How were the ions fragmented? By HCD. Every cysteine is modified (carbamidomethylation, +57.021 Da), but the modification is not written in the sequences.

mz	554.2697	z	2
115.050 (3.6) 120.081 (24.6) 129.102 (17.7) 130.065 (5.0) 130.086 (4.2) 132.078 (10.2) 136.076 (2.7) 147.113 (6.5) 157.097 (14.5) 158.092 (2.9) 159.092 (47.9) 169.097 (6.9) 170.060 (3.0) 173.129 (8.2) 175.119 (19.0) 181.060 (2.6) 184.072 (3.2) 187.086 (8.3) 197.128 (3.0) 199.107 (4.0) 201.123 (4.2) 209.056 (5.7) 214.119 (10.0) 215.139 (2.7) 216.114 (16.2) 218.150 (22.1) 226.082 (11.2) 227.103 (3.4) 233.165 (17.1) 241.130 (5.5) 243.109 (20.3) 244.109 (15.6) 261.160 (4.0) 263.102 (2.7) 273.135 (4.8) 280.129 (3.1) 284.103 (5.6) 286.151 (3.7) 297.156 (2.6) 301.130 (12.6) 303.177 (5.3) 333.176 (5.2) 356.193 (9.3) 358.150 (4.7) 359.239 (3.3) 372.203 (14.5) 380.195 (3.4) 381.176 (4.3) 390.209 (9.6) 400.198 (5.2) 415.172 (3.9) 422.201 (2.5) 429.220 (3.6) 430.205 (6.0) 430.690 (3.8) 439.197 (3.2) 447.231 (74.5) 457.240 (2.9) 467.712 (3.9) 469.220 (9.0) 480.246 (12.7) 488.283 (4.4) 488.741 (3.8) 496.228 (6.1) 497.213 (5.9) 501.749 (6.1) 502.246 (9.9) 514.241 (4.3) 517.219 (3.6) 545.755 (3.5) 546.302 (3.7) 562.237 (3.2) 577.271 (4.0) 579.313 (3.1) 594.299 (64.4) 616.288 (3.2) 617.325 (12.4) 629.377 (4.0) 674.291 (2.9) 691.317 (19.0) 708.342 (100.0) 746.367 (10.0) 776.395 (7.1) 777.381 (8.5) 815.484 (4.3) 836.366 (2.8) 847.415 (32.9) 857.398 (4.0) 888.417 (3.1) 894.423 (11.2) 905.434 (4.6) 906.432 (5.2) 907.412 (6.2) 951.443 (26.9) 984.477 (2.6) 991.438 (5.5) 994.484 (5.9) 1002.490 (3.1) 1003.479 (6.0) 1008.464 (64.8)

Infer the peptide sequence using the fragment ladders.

Charge 2+ and m/z 554.2697 put the neutral mass of the precursor at 1106.525 Da.

Reading the y ions from the C-terminus, with water plus a proton (19.018) as the start:
y1 175.119: +156.101 = R
y2 303.177: +128.058 = Q
y3 390.209: +87.032 = S
y4 447.231: +57.022 = G
y5 594.299: +147.068 = F
y6 708.342: +114.043 = N
y7 894.423: +186.081 = W
y8 951.443: +57.020 = G
y9 1008.464: +57.021 = G
From the last y ion to the whole peptide (MH+): 99.07 = V

b ladder, read from the N-terminal end, beginning with a proton (1.007):
b 157.097: +156.090 = a gap that may be R, or G + V (this step gives no order)
b 214.119: +57.022 = G
b 400.198: +186.079 = W
b 514.241: +114.043 = N

Matched peptide: VGGWNFGSQR. Calculated mass: 1106.526 Da.

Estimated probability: 99%
Fragment assignments:
- 175.12: y(1) +R
- 303.18: y(2) +Q
- 390.21: y(3) +S
- 447.23: y(4) +G
- 594.30: y(5) +F
- 708.34: y(6) +N
- 894.42: y(7) +W
- 951.44: y(8) +G
- 1008.46: y(9) +G
- 157.10: b(2) +VG
- 214.12: b(3) +G
- 400.20: b(4) +W
- 514.24: b(5) +N
- 158.09: y(1)-17
- 286.15: y(2)-17
- 429.22: y(4)-18
- 430.21: y(4)-17
- 577.27: y(5)-17
- 691.32: y(6)-17
- 439.20: y(7)-17^2
- 467.71: y(8)-17^2
- 991.44: y(9)-17
- 496.23: b(5)-18
- 497.21: b(5)-17
- 129.10: a(2)
- 372.20: a(4)
- 545.76: parent-17^2
- 115.05: GG internal
- 216.11: GW-28 internal
- 244.11: GW internal
- 273.14: WN-28 internal
- 301.13: WN internal
- 358.15: GWN internal
- 415.17: GGWN internal
- 120.08: imm F
- 159.09: imm W